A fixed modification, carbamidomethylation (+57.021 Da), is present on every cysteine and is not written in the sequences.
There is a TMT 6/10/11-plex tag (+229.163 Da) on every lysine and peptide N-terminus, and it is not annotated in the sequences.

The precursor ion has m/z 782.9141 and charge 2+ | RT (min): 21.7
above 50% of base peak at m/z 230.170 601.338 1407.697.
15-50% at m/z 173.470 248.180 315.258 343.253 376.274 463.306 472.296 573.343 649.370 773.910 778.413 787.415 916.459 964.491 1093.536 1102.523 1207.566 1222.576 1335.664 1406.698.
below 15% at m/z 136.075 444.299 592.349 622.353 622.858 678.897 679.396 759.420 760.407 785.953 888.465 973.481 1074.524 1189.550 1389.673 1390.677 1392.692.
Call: LEEWEGESK 99%
Molecular formula: C64[13C]8H111N13[15N]2O23
Calculated monoisotopic mass: 1563.8186 Da
Source protein: Ankyrin-repeat containing protein (CTHT_0027760, G0S782)
Annotated peaks: 230.170 -> tag ion, 601.338 -> b3, 649.370 -> y4, 916.459 -> b5, 964.491 -> y6, 463.306 -> y2, 1222.576 -> y8, 472.296 -> b2, 773.910 -> prec-H2O 2+, 778.413 -> y5, 1102.523 -> b7, 343.253 -> b1, 1093.536 -> y7, 376.274 -> y1, 787.415 -> b4, 315.258 -> a1, 573.343 -> a3, 592.349 -> y3, 1074.524 -> a7, 759.420 -> a4, 1189.550 -> b8, 973.481 -> b6, 888.465 -> a5, 444.299 -> a2, 760.407 -> y5-H2O

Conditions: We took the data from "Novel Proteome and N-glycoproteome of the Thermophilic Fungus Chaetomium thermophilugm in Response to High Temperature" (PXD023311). The sample was taken from Thermochaetoides thermophila. Conditions of this sample: strain: CGMCC 3.17990; material: mycelium; medium: CCM medium; time: 3 days growth; temperature: 30, 50 and 55 °C mixed in one TMT set; fraction: 1. Cleaved with trypsin. Instrument: Q Exactive Plus (fragmentation by HCD).